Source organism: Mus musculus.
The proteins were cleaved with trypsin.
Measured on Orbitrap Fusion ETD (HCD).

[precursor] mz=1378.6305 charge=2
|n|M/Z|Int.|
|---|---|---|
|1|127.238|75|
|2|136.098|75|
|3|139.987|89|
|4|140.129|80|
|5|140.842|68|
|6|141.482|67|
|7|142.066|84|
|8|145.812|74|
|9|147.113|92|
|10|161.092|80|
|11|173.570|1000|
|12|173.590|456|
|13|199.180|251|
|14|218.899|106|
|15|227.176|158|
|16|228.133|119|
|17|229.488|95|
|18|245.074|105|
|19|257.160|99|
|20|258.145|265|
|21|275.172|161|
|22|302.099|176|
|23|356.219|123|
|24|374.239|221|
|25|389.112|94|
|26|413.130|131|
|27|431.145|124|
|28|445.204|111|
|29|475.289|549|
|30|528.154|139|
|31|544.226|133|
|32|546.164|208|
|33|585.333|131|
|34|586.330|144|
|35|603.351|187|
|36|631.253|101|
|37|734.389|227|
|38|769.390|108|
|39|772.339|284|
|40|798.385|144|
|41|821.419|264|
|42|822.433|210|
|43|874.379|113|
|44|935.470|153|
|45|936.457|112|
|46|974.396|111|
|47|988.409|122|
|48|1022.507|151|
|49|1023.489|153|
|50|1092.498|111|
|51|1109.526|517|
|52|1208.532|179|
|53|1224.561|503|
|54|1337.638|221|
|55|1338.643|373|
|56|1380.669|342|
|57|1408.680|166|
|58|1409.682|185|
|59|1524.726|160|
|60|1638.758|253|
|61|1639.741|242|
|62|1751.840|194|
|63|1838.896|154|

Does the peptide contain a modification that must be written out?
None to report.

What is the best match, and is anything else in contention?
LLEDGEDFSLNDALDSSNSMQTVQK (confidence 99%)

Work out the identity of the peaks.
y1+ 147.113, y2+ 275.172, y3+ 374.239, y4+ 475.289, y5+ 603.351, y6+ 734.389, y7+ 821.419, y8+ 935.470, y9+ 1022.507, y10+ 1109.526, y11+ 1224.561, y12+ 1337.638, y13+ 1408.680, b2+ 227.176, b3+ 356.219, b7+ 772.339, y2-H2O+ 257.160, y2-NH3+ 258.145, y5-H2O+ 585.333, y10-NH3+ 1092.498, a2+ 199.180, internal LN 228.133, internal EDG 302.099, internal EDGE 431.145, y13+ 13C 1409.682

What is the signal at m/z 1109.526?
m/z 1109.526 corresponds to y10+, i.e. the last 10 residues (SSNSMQTVQK), charge 1+.

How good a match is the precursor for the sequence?
Calc. m/z 1378.6320, error -1.1 ppm.

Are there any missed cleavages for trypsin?
There are none.

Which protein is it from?
Keratin, type I cytoskeletal 18 (Krt18, P05784), residues 376 to 400.